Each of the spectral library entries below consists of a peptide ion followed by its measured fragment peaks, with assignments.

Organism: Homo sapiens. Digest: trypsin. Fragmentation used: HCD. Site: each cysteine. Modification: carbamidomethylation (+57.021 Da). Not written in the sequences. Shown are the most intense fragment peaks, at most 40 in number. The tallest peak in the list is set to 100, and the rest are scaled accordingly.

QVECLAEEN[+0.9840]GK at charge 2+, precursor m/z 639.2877
102.056=22.7 (imm E)
110.072=12.8
129.103=36.3 (y1-H2O)
130.087=21.8 (y1-NH3)
133.043=13.9 (imm C(cam))
136.076=46.7
147.113=40.6 (y1)
182.129=14.0
183.113=44.4
189.125=8.3
200.139=47.8 (a2)
204.135=59.5 (y2)
207.112=9.1
210.124=10.7 (b2-H2O)
211.109=14.1 (b2-NH3)
228.135=25.1 (b2)
237.124=100.0
258.145=13.1
265.118=35.6
270.125=11.5
276.155=26.1
319.162=38.5 (y3)
340.150=10.7 (b3-NH3)
357.178=12.2 (b3)
439.224=10.6
448.203=22.5 (y4)
461.198=25.4 (y8++)
577.246=31.7 (y5)
595.284=9.7
612.276=10.7 (b5-H2O)
621.278=11.1
621.779=19.9
630.284=87.2 (b5)
648.282=61.0 (y6)
720.379=52.5
754.340=13.4
761.368=27.1 (y7)
921.395=13.8 (y8)
1032.429=8.2 (y9-H2O)
1050.432=37.8 (y9)
Est. probability: 99%

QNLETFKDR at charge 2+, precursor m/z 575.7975
101.071=33.2 (a1)
110.072=48.7
112.087=10.6 (imm R-NH3)
129.102=82.9
130.086=12.0
133.043=13.8
136.075=20.0
143.118=23.9
147.058=10.8
147.113=23.9
175.119=80.5 (y1)
181.061=11.9
187.144=11.6
198.087=15.2
223.108=38.9
225.098=21.0 (b2-H2O)
226.082=19.1 (b2-NH3)
243.108=19.9 (b2)
244.165=27.4
272.171=9.9
290.144=15.9 (y2)
294.144=9.9
311.171=22.7
339.165=18.2 (b3-NH3)
341.218=83.2
418.242=19.1 (y3)
558.277=42.0
565.310=27.4 (y4)
566.790=89.8 (parent-H2O++)
567.287=100.0 (parent-NH3++)
666.356=63.5 (y5)
677.330=13.7
695.343=10.8
777.385=11.1 (y6-H2O)
790.414=11.2
795.397=48.0 (y6)
808.428=10.0
817.448=10.8
818.432=11.0
908.482=41.0 (y7)
Est. probability: 99%

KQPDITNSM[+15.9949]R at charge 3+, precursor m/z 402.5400
101.071=11.0 (imm Q)
102.055=13.3
110.071=16.4
129.102=58.1
130.086=11.6
143.118=18.3
147.113=21.4
156.077=20.0
158.092=15.9 (y1-NH3)
173.091=11.5
175.119=100.0 (y1)
201.086=12.0
201.123=10.9
213.087=27.5 (internal-PD)
239.150=28.0 (b2-H2O)
240.134=34.8 (b2-NH3)
257.160=18.4 (b2)
304.129=14.6 (y5-NH3++)
304.162=12.2
326.170=35.6 (internal-PDI)
345.188=32.2 (y3-CH4SO)
367.208=17.5
384.237=35.6
385.220=23.9
393.192=43.4
404.223=13.7
409.185=43.0 (y3)
442.205=20.7
459.231=90.3 (y4-CH4SO)
469.240=81.6 (b4)
489.240=11.2
506.202=25.1 (y4-NH3)
523.229=73.9 (y4)
543.252=17.1
560.280=26.9 (y5-CH4SO)
565.297=28.4 (b5-NH3)
582.324=47.4 (b5)
607.248=14.8 (y5-NH3)
624.278=22.1 (y5)
633.337=10.4
Est. probability: 90%